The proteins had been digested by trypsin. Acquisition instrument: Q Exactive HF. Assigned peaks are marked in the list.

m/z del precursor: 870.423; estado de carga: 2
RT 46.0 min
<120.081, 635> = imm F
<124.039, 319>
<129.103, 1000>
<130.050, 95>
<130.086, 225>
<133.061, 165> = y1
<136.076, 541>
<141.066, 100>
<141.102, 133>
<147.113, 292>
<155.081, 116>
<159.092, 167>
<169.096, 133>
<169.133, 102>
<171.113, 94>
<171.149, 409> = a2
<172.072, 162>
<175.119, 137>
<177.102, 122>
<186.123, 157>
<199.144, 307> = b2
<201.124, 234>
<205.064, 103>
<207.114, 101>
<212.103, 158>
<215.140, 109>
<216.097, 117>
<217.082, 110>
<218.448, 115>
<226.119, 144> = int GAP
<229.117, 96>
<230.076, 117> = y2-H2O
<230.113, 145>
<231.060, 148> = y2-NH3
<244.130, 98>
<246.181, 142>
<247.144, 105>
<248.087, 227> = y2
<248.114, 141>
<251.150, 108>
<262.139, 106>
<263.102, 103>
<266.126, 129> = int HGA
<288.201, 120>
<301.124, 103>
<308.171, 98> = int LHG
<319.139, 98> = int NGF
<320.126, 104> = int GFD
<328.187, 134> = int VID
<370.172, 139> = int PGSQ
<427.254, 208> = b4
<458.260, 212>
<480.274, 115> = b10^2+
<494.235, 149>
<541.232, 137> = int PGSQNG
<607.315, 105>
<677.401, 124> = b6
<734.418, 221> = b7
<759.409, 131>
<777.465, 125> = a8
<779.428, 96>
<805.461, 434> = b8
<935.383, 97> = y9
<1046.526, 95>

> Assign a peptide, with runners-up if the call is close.
VVIDLHGAPGSQNGFDN (confidence 99%)

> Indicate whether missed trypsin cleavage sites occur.
No.

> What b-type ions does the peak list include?
b2, b4, b6, b7, b8 and b10.

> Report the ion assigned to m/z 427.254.
For m/z 427.254, the assignment is b4: the first 4 residues (VVID), charge 1+.